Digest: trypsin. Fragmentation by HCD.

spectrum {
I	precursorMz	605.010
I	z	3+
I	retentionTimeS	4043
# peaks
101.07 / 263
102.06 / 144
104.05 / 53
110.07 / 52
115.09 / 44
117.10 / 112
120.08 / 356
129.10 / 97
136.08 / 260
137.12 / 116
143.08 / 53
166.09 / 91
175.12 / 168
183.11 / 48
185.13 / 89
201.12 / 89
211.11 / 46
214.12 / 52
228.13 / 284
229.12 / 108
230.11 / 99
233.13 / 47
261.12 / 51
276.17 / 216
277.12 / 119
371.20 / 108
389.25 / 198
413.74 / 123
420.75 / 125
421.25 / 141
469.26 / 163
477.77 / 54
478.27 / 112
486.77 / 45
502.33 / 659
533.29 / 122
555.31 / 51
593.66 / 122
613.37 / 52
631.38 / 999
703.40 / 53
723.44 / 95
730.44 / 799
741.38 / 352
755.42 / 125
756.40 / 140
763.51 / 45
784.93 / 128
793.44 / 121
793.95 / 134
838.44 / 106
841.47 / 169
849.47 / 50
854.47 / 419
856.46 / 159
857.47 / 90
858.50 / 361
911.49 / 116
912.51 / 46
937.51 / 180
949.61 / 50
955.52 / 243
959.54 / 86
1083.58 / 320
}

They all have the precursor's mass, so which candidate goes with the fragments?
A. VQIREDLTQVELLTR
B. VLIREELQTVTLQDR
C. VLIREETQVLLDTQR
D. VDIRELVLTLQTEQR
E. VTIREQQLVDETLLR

A

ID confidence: 99%
Peaks accounted for: 101.07: Q immonium, 102.06: E immonium, 175.12: y1+, 201.12: internal DL-CO, 211.11: b2-NH3+, 228.13: b2+, 229.12: internal DL, 230.11: internal TQ, 276.17: y2+, 371.20: b6++, 389.25: y3+, 420.75: y7-H2O++, 469.26: b8-H2O++, 478.27: b8++, 502.33: y4+, 533.29: b9-H2O++, 613.37: y5-H2O+, 631.38: y5+, 730.44: y6+, 741.38: b6+, 784.93: y13-NH3++, 793.44: y13++, 793.95: y13++ iso1, 841.47: y7-NH3+, 854.47: b7+, 857.47: y14++, 858.50: y7+, 937.51: b8-H2O+, 955.52: b8+, 959.54: y8+, 1083.58: b9+